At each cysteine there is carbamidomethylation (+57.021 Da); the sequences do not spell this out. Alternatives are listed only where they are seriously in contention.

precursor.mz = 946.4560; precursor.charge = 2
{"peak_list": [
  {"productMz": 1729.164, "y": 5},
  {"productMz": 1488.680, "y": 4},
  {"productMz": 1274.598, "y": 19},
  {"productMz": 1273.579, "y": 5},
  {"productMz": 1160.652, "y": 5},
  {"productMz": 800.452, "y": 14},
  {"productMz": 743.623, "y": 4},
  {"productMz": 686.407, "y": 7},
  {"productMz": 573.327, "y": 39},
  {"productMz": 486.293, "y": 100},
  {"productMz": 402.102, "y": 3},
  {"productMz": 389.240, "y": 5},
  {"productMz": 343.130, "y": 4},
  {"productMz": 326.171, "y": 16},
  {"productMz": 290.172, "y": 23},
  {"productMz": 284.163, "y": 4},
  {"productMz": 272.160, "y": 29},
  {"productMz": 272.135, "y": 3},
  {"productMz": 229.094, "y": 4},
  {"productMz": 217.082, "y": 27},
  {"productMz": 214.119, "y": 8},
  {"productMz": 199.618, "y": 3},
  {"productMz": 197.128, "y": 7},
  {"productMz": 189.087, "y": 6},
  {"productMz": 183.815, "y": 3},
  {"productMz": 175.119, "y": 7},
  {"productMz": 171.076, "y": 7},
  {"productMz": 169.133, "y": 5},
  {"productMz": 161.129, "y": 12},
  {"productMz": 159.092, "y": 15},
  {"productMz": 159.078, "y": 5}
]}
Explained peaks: 159.078 int. TG; 169.133 int. PV-CO; 189.087 a2; 197.128 int. PV; 214.119 int. NV; 217.082 b2; 229.094 int. NN; 272.160 y2-H2O; 284.163 int. SPV; 290.172 y2; 389.240 y3; 486.293 y4; 573.327 y5; 686.407 y6; 800.452 y7
Candidate: TDTGENNNVFNLSPVE(+14.02)K
Probability: 0.60
Other contenders: TDTGENNNVFNLSPVEK(+14.02) (confidence 0.25)
The doubt is over which residue is modified.
Source protein: Membrane-associated phosphatidylinositol transfer protein 2 (Pitpnm2, Q6ZPQ6) | Location: 117-133 | Species: Mus musculus | Observed mass: 1890.897 Da

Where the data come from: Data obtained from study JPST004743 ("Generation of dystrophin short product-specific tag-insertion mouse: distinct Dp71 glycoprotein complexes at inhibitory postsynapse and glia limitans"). Sampled organism(s): Mus musculus. Proteolysis was carried out with trypsin. Peptides were fragmented with HCD and the spectra were recorded on Q Exactive.